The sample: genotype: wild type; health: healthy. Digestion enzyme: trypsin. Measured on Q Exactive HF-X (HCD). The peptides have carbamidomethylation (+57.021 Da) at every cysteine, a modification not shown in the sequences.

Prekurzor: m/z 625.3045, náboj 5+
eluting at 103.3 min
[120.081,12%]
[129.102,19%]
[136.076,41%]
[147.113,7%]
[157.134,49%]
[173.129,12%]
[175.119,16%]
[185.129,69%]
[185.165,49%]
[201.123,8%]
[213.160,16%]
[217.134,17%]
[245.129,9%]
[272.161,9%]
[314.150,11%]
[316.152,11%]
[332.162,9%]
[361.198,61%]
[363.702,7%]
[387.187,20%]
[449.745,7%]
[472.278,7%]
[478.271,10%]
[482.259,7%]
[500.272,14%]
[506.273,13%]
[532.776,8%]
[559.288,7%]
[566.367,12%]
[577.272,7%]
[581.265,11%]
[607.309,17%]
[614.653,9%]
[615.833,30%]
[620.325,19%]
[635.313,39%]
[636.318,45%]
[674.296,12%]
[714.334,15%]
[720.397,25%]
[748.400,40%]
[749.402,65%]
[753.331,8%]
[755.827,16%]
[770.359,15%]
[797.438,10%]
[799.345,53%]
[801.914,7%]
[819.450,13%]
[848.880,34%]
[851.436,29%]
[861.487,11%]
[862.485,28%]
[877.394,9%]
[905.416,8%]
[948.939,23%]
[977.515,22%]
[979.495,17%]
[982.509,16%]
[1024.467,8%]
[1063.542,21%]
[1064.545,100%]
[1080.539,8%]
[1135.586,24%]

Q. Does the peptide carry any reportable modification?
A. No reportable modification.

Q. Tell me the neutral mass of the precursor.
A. It comes to 3121.486 Da, via (m/z − 1.00728) × 5.

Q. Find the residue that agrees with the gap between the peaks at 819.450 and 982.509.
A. A difference of 163.059 is observed; it matches tyrosine (Y), residue mass 163.063.

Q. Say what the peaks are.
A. y1 +R (175.119), y2 +W (361.198), y4 +TD (577.272), y5 +H (714.334), y6 +Y (877.394), y7 +F (1024.467), y8^2 +H (581.265), y10^2 +AD (674.296), y11^2 +Y (755.827), y12^2 +S (799.345), y13^2 +V (848.880), y14^2 +I (905.416), y15^2 +S (948.939), b2 +VI (213.160), b7 (819.450), b8 +Y (982.509), a2 (185.165), internal-PFS-H2O (314.150), internal-PFS (332.162), immonium F (120.081), immonium Y (136.076)

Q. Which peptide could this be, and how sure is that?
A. {"VIQNHLNYPFSIVSYADHFYHTDWR": "very high, 99%"}

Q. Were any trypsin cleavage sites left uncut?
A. Zero.